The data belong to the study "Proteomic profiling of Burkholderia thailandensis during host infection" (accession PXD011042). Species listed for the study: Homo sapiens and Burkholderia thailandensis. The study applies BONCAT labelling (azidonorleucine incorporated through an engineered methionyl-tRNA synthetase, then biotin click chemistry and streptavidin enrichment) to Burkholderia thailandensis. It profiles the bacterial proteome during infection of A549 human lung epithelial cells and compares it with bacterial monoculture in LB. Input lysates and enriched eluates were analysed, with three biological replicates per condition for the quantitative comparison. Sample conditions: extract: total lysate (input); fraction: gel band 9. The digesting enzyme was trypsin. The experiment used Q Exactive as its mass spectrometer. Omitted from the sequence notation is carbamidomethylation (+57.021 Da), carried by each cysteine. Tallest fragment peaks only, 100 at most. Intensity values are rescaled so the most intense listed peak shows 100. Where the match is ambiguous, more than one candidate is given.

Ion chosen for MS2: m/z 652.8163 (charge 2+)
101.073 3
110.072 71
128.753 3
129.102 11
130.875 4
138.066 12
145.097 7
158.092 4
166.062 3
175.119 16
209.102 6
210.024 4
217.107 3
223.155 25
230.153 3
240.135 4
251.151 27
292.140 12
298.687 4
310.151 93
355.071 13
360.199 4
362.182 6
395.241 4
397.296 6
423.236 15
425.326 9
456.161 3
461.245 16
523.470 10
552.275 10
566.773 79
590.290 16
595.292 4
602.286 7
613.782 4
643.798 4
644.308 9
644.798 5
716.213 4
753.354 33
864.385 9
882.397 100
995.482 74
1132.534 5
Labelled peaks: [(175.119, "y1 +R"), (360.199, "y3 +AN"), (461.245, "y4 +T"), (590.290, "y5 +E"), (753.354, "y6 +Y"), (882.397, "y7 +E"), (995.482, "y8 +I"), (1132.534, "y9 +H"), (566.773, "y9 2+"), (602.286, "y10 2+ +A"), (310.151, "b3 +TAH"), (423.236, "b4 +I"), (552.275, "b5 +E"), (158.092, "y1-NH3"), (864.385, "y7-H2O"), (292.140, "b3-H2O"), (145.097, "a2"), (395.241, "a4"), (644.308, "parent-NH3 2+"), (209.102, "int. AH"), (223.155, "int. HI-CO"), (251.151, "int. HI"), (110.072, "immonium H")]
Assignment: TAHIEYETANR - 99%
Elemental formula: C55H85N17O20
Monoisotopic mass: 1303.6157 Da
Mass error: +1.8 ppm
Backbone bonds with an ion: 9 of 10
Taxon: Burkholderia thailandensis
Precursor neutral mass: 1303.618 Da
Peptide ends: one end was not made by the enzyme